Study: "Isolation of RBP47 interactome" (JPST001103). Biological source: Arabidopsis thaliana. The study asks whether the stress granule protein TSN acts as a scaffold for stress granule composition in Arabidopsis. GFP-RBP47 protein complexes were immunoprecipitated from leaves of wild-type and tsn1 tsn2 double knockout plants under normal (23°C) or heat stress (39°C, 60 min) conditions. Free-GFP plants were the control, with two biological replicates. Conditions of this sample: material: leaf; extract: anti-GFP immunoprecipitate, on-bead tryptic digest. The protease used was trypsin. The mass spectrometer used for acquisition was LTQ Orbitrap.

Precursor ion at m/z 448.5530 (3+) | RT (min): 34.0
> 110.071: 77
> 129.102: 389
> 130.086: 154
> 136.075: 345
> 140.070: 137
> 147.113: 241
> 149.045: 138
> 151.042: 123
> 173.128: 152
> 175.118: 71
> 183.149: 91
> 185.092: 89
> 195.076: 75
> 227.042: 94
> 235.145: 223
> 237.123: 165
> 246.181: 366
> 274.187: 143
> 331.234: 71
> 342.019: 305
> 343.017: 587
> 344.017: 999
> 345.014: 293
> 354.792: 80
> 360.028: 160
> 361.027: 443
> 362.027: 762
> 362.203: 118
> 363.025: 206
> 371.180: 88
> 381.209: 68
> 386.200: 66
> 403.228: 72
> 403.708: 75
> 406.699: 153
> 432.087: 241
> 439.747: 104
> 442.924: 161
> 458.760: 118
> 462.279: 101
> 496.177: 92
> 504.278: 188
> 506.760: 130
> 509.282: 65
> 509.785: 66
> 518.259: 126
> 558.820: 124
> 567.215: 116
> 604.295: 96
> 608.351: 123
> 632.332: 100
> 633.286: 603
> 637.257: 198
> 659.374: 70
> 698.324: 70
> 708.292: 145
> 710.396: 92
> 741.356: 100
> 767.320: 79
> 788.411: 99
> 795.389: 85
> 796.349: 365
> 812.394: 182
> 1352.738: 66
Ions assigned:
ion	m/z
y1	147.113
y2	246.181
y5	604.295
y6	741.356
y6^2	371.180
y7	812.394
y7^2	406.699
y9^2	506.760
y1-H2O	129.102
y1-NH3	130.086
imm. H	110.071
Sequences that fit:
#1 ETTSIAHNEDVK (high, 90%)
Chemical formula: C55H90N16O23
Matched intensity: 17%
Order taken from the database: E1-T3, S4-I5, N8-D10
Apparently also in the isolation window: VYDDEVR, 2+, precursor 448.21. Ions: y1 175.118, y2 274.187, y3 403.228, y4 518.259, y5 633.286, y6 796.349